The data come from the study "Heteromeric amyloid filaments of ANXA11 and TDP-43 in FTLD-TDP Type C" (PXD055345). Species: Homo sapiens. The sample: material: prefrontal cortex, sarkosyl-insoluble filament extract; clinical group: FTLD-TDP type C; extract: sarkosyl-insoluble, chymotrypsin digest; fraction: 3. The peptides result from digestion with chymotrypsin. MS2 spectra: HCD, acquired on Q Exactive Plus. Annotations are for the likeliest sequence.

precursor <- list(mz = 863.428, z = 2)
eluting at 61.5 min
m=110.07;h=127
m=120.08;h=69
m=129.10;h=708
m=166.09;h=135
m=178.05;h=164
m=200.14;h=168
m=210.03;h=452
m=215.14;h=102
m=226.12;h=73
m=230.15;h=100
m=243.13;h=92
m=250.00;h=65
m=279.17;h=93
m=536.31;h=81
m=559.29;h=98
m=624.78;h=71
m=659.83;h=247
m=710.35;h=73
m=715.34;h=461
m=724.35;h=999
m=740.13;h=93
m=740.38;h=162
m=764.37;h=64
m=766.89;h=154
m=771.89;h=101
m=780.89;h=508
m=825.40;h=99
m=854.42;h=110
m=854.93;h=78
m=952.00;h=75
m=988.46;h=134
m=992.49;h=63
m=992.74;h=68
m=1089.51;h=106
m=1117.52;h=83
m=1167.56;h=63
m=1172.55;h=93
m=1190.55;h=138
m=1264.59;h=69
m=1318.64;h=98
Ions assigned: 110.07 imm. H | 120.08 imm. F | 166.09 y1 | 200.14 b2 | 215.14 int. EI-CO | 230.15 int. TK | 243.13 int. EI | 279.17 y2 | 536.31 y4 | 559.29 b5 | 659.83 b11²⁺ | 715.34 b12-H2O²⁺ | 724.35 b12²⁺ | 771.89 b13-H2O²⁺ | 780.89 b13²⁺ | 825.40 b7 | 854.42 parent-H2O²⁺ | 988.46 b8 | 1089.51 b9 | 1167.56 y9 | 1172.55 b10-H2O | 1190.55 b10 | 1264.59 y10-H2O | 1318.64 b11
Top candidate: AKMLDHEYTTKEIF (prob. 95%)
PTMs: none
Chemical formula: C78H120N18O24S
Backbone bonds with an ion: 9 of 13
Source protein: DNA topoisomerase 1 (TOP1, P11387)
Protein's organism: Homo sapiens
Neutral mass: 1724.841 Da
Residues the ladder does not order: A1-K2, M3-D5, H6-E7